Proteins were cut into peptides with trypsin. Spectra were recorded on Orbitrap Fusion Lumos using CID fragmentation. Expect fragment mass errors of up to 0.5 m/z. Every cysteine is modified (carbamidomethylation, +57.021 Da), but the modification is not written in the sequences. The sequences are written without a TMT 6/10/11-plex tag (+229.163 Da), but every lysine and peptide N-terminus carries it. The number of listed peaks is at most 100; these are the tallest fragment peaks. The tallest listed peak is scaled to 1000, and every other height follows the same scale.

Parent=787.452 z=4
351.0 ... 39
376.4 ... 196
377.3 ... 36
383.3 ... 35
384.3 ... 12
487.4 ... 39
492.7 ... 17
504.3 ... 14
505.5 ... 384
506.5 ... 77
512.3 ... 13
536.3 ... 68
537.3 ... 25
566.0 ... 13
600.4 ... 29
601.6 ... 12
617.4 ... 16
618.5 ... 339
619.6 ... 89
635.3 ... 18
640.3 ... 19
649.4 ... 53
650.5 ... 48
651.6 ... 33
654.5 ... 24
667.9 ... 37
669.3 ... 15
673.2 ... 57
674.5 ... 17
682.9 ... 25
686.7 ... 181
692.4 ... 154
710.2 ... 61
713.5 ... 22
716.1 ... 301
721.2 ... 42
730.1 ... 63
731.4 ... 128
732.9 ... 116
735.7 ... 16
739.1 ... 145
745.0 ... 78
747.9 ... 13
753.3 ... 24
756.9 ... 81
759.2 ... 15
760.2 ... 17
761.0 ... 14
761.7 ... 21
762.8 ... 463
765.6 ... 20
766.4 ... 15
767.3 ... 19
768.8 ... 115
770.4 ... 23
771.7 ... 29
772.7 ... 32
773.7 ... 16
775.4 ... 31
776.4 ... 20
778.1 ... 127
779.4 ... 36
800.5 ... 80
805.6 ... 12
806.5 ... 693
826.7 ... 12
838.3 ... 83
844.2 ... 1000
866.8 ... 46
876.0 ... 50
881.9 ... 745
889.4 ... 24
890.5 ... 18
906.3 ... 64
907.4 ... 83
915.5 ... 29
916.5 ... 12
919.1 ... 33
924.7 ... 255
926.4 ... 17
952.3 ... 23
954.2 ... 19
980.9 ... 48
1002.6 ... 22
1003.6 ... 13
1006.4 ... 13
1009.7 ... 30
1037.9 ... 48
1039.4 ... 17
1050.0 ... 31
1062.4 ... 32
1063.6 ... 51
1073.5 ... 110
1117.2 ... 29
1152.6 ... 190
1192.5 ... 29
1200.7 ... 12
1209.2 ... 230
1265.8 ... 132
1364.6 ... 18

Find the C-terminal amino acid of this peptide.
Residue: lysine (K).

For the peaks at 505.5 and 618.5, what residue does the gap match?
Gap: 113.0 | Match: leucine or isoleucine (L/I) | Residue mass: 113.1

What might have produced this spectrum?
#1 LKPGEFGLASICNGGGGASALLIEK 99%

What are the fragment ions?
505.5 (y2); 618.5 (y3); 376.4 (y1); 686.7 (b9^2); 731.4 (y4); 1073.5 (y8 or b18^2); 619.6 (y3 13C); 506.5 (y2 13C); 730.1 (b10^2); 866.8 (b12^2); 377.3 (y1 13C); 600.4 (y3-18); 952.3 (b14^2); 1002.6 (y7); 713.5 (y4-18); 1003.6 (y7 13C)

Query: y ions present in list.
y1, y2, y3, y4 and y7.